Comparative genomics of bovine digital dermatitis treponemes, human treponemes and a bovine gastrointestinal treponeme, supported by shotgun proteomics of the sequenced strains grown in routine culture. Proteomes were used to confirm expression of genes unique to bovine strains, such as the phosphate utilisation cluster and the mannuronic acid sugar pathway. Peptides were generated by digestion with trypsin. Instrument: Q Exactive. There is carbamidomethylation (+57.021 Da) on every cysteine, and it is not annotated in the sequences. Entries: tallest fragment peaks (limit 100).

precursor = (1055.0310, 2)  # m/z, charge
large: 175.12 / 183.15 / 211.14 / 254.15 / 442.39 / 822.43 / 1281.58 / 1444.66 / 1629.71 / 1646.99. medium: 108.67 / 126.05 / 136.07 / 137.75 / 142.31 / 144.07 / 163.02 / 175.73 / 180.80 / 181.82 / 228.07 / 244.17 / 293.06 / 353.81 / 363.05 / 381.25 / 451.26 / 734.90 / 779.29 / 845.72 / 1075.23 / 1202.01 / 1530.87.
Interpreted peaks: 175.12 [y1+ +R], 451.26 [y3+ +YI], 822.43 [y6+ +LEE], 1281.58 [y10+], 1444.66 [y11+ +Y], 1629.71 [y13+ +GQ], 254.15 [b3+ +GVP], 381.25 [int. PLLG], 136.07 [imm(Y)]
Potential peptides:
1. GVPLLGQYSQEDLEEYIR	0.90
Formula: C94H145N23O32
Calculated monoisotopic mass: 2108.0426 Da
Bonds covered: 7 of 17
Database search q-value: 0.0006
Observed mass: 2108.047 Da
Residues whose order the peaks leave open: G1-P3, G6-Q7, S9-D12, L13-E15, Y16-I17